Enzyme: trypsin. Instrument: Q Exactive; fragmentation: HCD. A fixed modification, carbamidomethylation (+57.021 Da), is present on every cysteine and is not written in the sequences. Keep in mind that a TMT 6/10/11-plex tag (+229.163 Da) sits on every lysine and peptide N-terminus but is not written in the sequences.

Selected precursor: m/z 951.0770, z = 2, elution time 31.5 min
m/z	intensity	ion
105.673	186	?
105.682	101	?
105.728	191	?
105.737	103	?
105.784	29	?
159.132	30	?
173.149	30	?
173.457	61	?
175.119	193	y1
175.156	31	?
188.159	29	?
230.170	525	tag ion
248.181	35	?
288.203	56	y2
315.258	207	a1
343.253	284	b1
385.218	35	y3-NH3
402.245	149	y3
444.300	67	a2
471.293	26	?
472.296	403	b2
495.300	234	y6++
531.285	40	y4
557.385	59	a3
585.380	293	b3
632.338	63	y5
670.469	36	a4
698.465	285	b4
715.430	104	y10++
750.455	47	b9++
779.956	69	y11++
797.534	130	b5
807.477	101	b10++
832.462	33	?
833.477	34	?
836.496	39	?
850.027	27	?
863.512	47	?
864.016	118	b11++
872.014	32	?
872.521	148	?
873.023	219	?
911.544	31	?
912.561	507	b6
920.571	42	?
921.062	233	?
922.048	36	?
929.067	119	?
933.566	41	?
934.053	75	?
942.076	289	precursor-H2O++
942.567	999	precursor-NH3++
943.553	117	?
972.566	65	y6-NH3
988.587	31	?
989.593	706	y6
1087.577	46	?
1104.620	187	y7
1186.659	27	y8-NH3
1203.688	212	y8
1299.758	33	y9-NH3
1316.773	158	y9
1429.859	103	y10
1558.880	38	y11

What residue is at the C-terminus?
That is arginine (R).

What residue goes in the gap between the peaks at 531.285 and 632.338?
Gap 101.053: threonine (T), residue mass 101.048.

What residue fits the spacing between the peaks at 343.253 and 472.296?
It works out to 129.043, which fits glutamate (E) (residue mass 129.043).

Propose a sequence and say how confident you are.
IELLVDKTENLR, 0.99